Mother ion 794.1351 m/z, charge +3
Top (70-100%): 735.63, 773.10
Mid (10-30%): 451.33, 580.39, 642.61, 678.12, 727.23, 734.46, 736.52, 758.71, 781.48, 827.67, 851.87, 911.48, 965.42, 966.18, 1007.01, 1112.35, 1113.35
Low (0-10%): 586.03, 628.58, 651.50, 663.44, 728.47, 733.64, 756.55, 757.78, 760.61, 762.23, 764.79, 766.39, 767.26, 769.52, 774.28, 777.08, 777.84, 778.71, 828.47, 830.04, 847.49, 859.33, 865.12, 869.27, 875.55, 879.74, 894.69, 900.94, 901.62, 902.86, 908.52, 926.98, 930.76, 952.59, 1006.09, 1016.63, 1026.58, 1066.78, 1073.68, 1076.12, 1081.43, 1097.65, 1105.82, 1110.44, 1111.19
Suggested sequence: [TMTpro]-RPVVLFGPIADIAM[Oxidation]EK[TMTpro]
Conf.: confident, 99%
Elemental formula: C97[13C]14H184N22[15N]4O28S | Error: -0.4 ppm | Intensity explained: 39% | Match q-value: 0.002 | Protein: Tight junction protein 2 (TJP2, Q9UDY2) | Protein's organism: Homo sapiens | Measured neutral mass: 2379.383 Da | Order not shown by the fragments: R1-F6, I12-A13
Peaks accounted for: y1 (451.33); y2 (580.39); b8^2 (586.03); b9^2 (642.61); b10^2 (678.12); y3 (727.23); b11^2 (735.63); y4-NH3 (781.48); b13^2 (827.67); y5 (911.48); b15^2 (965.42); b6 (1016.63); y6 (1026.58); b7 (1073.68); y7 (1097.65)

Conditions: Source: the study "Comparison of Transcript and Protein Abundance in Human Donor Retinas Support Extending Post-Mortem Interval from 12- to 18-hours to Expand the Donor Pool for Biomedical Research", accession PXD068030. Sample source (organism): Homo sapiens. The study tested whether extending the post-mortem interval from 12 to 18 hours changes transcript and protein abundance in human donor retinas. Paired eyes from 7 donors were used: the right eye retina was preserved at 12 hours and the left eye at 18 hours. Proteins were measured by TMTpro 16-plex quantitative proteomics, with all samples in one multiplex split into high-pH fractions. Recorded for this sample: material: retina (macular punch inferior to fovea); mixed in multiplex: post-mortem interval 12 h and 18 h, 7 donors; fraction: high pH fraction 33% acetonitrile. Cleavage enzyme: trypsin. How were the spectra acquired? On Orbitrap Eclipse, using CID. Low-resolution MS/MS; allow 0.5 m/z on fragment masses.